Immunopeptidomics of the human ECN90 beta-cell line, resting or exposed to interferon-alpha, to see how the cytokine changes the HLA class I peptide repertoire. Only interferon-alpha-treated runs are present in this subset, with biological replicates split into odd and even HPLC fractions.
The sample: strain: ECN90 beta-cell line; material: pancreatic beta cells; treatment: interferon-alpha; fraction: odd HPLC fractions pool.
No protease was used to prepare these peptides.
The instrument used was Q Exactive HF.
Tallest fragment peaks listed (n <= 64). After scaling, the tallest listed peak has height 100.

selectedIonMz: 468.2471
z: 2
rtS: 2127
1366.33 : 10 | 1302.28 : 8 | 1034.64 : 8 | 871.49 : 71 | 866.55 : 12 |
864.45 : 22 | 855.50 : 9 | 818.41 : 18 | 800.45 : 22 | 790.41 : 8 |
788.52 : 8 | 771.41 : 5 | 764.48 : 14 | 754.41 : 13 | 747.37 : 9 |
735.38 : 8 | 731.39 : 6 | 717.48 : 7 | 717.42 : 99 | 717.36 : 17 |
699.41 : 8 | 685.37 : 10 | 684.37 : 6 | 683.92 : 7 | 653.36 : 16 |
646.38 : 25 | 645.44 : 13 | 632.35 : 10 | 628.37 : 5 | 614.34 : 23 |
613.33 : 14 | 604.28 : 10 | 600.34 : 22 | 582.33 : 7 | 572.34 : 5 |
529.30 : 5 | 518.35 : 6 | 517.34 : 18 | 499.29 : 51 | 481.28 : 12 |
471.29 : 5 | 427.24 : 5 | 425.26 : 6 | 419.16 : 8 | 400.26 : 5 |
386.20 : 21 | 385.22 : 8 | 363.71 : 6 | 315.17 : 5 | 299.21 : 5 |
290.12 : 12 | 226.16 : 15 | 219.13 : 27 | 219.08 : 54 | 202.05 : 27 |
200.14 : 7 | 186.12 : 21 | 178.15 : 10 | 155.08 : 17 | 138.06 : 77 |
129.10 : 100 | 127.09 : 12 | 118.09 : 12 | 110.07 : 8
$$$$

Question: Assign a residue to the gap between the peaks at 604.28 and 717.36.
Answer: The gap amounts to 113.08; the matching residue is leucine or isoleucine (L/I) at residue mass 113.08.

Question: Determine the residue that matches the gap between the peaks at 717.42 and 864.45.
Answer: Observed 147.03, residue mass 147.04, matched to methionine (M) with oxidation.

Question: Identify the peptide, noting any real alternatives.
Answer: AM(+15.99)AEGKITV
Probability: 99%
Competing matches: none found

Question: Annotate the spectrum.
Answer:
717.42  y7
219.08  b2
219.13  y2
646.38  y6
800.45  y8-CH4SO
864.45  y8
386.20  AEGK internal
517.34  y5
818.41  b8
717.36  b7
155.08  b2-CH4SO
653.36  b7-CH4SO
754.41  b8-CH4SO
118.09  y1
290.12  b3
604.28  b6
419.16  b4
790.41  a8
699.41  y7-H2O
628.37  y6-H2O
299.21  GKI internal
400.26  GKIT internal
315.17  EGK internal

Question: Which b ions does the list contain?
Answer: b2, b3, b4, b6, b7 and b8.